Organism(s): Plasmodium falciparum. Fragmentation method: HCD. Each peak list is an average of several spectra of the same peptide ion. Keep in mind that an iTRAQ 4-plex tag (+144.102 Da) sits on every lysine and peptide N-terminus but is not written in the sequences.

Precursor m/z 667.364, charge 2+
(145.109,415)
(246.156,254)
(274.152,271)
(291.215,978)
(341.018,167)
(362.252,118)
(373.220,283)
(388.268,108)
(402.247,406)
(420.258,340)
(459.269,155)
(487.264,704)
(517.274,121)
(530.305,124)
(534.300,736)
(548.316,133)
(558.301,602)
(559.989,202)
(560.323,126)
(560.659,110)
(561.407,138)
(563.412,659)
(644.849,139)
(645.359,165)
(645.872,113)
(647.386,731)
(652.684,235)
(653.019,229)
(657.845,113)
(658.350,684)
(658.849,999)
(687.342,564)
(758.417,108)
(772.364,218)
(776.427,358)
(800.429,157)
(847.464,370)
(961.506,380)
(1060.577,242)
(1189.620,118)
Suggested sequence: EVNAELNEK (99%)
PTMs: only the fixed ones
Elemental formula: C51[13C]6H96N14[15N]2O20
Monoisotopic mass: 1332.7129 Da
Explained intensity: 71%
Cleavages seen: 8 of 8
Residues the ladder does not order: none
Labelled peaks:
(145.109,415) (tag ion)
(246.156,254) (a1)
(274.152,271) (b1)
(291.215,978) (y1)
(341.018,167) (n/a)
(362.252,118) (n/a)
(373.220,283) (b2)
(388.268,108) (n/a)
(402.247,406) (y2-18)
(420.258,340) (y2)
(459.269,155) (a3)
(487.264,704) (b3)
(517.274,121) (y3-17)
(530.305,124) (a4)
(534.300,736) (y3)
(548.316,133) (n/a)
(558.301,602) (b4)
(559.989,202) (n/a)
(560.323,126) (n/a)
(560.659,110) (n/a)
(561.407,138) (n/a)
(563.412,659) (n/a)
(644.849,139) (n/a)
(645.359,165) (n/a)
(645.872,113) (n/a)
(647.386,731) (y4)
(652.684,235) (n/a)
(653.019,229) (n/a)
(657.845,113) (n/a)
(658.350,684) (n/a)
(658.849,999) (parent-17^2)
(687.342,564) (b5)
(758.417,108) (y5-18)
(772.364,218) (n/a)
(776.427,358) (y5)
(800.429,157) (b6)
(847.464,370) (y6)
(961.506,380) (y7)
(1060.577,242) (y8)
(1189.620,118) (n/a)